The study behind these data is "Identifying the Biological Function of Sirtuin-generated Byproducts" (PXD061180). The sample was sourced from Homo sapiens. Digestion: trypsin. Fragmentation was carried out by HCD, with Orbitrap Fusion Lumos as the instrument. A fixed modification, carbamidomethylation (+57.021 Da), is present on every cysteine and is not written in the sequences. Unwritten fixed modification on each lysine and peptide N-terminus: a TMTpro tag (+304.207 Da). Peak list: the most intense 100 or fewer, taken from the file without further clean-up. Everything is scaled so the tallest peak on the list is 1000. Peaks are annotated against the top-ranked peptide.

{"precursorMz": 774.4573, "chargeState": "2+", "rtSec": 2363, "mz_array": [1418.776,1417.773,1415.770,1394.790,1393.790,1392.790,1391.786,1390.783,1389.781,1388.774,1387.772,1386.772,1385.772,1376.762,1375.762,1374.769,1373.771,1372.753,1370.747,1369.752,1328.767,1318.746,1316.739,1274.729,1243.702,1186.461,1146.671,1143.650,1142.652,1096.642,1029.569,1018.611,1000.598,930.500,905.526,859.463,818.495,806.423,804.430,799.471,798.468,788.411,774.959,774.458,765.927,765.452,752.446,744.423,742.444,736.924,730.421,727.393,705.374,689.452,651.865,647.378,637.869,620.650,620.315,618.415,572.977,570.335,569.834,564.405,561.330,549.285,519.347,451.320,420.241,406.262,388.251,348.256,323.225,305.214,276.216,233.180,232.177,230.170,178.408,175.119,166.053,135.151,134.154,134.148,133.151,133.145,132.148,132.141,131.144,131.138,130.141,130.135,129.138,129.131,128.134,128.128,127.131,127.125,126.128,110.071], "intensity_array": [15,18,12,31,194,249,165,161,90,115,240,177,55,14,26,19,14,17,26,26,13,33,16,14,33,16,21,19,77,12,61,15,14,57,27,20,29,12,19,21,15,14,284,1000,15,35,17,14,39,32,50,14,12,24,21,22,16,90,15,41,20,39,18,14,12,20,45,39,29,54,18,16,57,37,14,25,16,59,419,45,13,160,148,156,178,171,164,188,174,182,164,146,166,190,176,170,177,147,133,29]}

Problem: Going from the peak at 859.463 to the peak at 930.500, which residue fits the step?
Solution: The gap equals 71.037 and corresponds to alanine (A), which has a residue mass of 71.037.

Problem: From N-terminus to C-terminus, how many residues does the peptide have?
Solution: The peptide has 11 residues.

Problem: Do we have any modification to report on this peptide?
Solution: No modifications to list.

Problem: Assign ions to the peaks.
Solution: 175.119 [y1 +R] | 730.421 [y6] | 859.463 [y7 +E] | 930.500 [y8 +A] | 1029.569 [y9 +V] | 1142.652 [y10 +I] | 406.262 [b1 +T] | 519.347 [b2 +I] | 618.415 [b3 +V] | 689.452 [b4 +A] | 818.495 [b5 +E] | 905.526 [b6 +S] | 1018.611 [b7 +L] | 1146.671 [b8 +Q] | 1274.729 [b9 +Q] | 1000.598 [b7-H2O] | 765.452 [parent-H2O++] | 774.458 [parent++] | 305.214 [intact tag] | 126.128 [reporter ion] | 127.125 [reporter ion] | 127.131 [reporter ion] | 128.128 [reporter ion] | 128.134 [reporter ion] | 129.131 [reporter ion] | 129.138 [reporter ion] | 130.135 [reporter ion] | 130.141 [reporter ion] | 131.138 [reporter ion] | 131.144 [reporter ion] | 132.141 [reporter ion] | 132.148 [reporter ion] | 133.145 [reporter ion] | 133.151 [reporter ion] | 134.148 [reporter ion] | 134.154 [reporter ion] | 135.151 [reporter ion] | 774.959 [parent++ iso1] | 1143.650 [y10 iso1]

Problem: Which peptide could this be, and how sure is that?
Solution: TIVAESLQQVR
Certainty: firm, 99%
Close rivals: -

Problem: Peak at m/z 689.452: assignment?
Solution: The annotation at m/z 689.452 is b4, which stands for the first 4 residues (TIVA), charge 1+.